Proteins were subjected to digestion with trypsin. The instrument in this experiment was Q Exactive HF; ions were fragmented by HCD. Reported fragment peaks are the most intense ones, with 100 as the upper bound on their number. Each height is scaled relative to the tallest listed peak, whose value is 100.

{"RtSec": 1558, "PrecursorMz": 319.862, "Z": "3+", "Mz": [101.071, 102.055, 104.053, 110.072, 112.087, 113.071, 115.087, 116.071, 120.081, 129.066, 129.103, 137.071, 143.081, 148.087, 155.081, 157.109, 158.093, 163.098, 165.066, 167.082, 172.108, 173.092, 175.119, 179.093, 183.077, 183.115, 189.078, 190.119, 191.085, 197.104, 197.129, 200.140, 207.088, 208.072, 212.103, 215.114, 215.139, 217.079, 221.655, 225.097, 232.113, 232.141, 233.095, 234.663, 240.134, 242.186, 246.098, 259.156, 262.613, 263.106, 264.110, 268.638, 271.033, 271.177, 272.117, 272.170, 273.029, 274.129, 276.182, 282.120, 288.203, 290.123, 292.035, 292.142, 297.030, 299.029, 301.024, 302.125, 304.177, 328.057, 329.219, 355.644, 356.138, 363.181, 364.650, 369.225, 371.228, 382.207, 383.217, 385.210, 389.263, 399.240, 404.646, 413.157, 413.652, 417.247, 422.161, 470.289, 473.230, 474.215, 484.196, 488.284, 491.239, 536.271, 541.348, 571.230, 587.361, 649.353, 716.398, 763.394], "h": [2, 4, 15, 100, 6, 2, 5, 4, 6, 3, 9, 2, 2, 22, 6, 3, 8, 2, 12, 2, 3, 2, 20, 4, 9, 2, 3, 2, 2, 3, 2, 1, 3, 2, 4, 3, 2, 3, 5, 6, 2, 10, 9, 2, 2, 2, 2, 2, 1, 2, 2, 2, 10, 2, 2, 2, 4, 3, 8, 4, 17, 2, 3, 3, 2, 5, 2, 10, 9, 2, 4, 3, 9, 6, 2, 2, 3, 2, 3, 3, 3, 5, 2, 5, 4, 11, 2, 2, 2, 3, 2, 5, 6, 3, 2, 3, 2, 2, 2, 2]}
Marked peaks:
- 102.055: imm(E)
- 112.087: imm(R-NH3)
- 157.109: y1-H2O
- 158.093: y1-NH3
- 175.119: y1
- 242.186: b2
- 271.177: y2-NH3
- 288.203: y2
- 371.228: b3
- 399.240: y3-H2O
- 417.247: y3
- 488.284: y4
- 587.361: y5
- 716.398: y6
Proposed peptide: LKEVAEIR
Confidence in the match: 90%
Next best: -
Mods: none
Molecular formula: C42H76N12O13
Theoretical neutral mass: 956.5655 Da
Share of listed intensity explained: 17%
Backbone bonds with an ion: 6 of 7
Stretches of unproven order: L1-K2